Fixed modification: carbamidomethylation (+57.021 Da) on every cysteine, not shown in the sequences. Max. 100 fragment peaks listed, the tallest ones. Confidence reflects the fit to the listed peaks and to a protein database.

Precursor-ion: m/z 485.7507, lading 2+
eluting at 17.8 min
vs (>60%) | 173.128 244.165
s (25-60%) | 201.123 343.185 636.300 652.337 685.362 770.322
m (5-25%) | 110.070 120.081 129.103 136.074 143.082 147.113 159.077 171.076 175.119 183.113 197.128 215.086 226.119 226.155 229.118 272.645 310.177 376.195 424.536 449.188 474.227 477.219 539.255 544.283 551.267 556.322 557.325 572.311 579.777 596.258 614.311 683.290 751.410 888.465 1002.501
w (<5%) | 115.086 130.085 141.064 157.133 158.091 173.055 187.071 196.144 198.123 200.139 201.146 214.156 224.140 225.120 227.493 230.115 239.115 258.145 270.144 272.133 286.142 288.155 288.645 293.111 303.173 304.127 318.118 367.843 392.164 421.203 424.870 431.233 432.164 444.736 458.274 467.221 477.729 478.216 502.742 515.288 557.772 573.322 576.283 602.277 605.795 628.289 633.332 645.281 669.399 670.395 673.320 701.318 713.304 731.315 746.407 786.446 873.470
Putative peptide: DGLP[Oxidation]GGP[Oxidation]GLR, possible, 40%
Neutral mass: 969.487 Da
Matched peaks: 685.362 is y7; 343.185 is y7++; 175.119 is y1; 683.290 is b8; 572.311 is y6; 158.091 is y1-NH3; 286.142 is b3; 515.288 is y5; 458.274 is y4; 258.145 is a3; 173.055 is b2

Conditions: Sampled organism(s): Bos taurus. Sample conditions: strain: Holstein; material: rumen epithelium. Protein cleavage by trypsin. Mass spectrometer: Q Exactive HF. Fragmentation method: HCD.